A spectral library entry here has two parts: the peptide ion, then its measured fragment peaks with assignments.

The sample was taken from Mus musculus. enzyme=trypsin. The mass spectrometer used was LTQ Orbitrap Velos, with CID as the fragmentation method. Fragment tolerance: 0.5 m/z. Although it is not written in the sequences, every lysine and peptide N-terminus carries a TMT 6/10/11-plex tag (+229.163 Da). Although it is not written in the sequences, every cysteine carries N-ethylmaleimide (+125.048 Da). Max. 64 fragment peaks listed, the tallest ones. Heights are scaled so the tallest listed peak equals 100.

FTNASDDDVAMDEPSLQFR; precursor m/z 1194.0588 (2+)
592.36 6 b3
635.39 4 a4
663.33 9 b4
747.42 58 y6
748.31 10 y6 13C
749.37 4
750.39 5 b5
855.05 7
858.39 14 y7-H2O
859.40 7
865.40 37 b6
866.47 6 b6 13C
876.39 100 y7
877.44 19 y7 13C
878.51 4
933.51 6
934.47 4
980.39 40 b7
981.38 9 b7 13C
982.45 3
991.42 12 y8
1077.47 3 b8-H2O
1080.46 14
1081.45 13
1095.40 68 b8
1096.38 14 b8 13C
1097.47 6
1122.45 13 y9
1123.48 4 y9 13C
1163.28 4
1165.62 5
1166.57 5
1171.89 3
1173.73 4
1176.41 10 b9-H2O or y10-NH3
1185.17 8 precursor-H2O^2+
1265.47 16 b10
1266.48 4 b10 13C
1292.56 50 y11
1293.60 11 y11 13C
1294.58 4
1389.66 3 y12-H2O
1396.61 10 b11
1407.59 42 y12
1408.63 11 y12 13C
1409.62 5
1493.56 7 b12-H2O
1494.58 8 b12-NH3
1510.96 3
1511.58 93 b12
1512.59 21 b12 13C
1513.61 14
1514.61 3
1522.57 39 y13
1523.55 10 y13 13C
1622.65 3 b13-H2O
1637.68 6 y14
1639.85 4
1640.61 33 b13
1641.51 7 b13 13C
1642.60 3
1724.61 9 y15
1795.65 5 y16
1909.73 4 y17
Confidence: firm, 99%